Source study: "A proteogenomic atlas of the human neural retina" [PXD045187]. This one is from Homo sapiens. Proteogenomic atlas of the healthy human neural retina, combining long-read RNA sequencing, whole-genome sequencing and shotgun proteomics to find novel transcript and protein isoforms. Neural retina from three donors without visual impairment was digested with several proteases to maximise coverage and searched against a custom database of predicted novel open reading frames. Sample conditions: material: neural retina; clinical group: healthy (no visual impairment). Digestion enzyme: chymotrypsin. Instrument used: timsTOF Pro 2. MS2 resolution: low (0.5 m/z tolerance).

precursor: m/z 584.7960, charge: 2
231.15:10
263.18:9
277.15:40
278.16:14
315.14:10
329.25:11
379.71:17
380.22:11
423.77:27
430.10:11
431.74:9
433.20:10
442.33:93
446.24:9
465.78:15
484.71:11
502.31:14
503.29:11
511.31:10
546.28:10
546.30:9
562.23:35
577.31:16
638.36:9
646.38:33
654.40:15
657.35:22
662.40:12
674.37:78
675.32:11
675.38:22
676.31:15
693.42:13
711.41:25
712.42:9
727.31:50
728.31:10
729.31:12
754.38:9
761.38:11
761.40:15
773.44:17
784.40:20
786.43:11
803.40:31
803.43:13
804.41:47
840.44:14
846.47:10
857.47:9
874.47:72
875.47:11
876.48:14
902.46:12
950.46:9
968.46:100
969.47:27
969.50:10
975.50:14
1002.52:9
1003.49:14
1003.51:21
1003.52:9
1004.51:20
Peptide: TVKLPDGYEF [confident, 99%]
Monoisotopic mass: 1167.5812 Da | Precursor mass error: -3.2 ppm | Matched intensity: 42% | Bond coverage: 7 of 9 | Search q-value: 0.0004 | Neutral mass: 1167.577 Da
What each peak is: y8 at 968.46 | b4 at 442.33 | b8 at 874.47 | y6 at 727.31 | y2-H2O at 277.15 | y8 13C at 969.47 | b7 at 711.41 | b9 at 1003.51 | b6 at 654.40 | y7 at 840.44 | b7-H2O at 693.42 | y8++ at 484.71 | b3 at 329.25 | b8 13C at 875.47 | y6 13C at 728.31 | b7 13C at 712.42 | y8-H2O at 950.46 | b8-NH3 at 857.47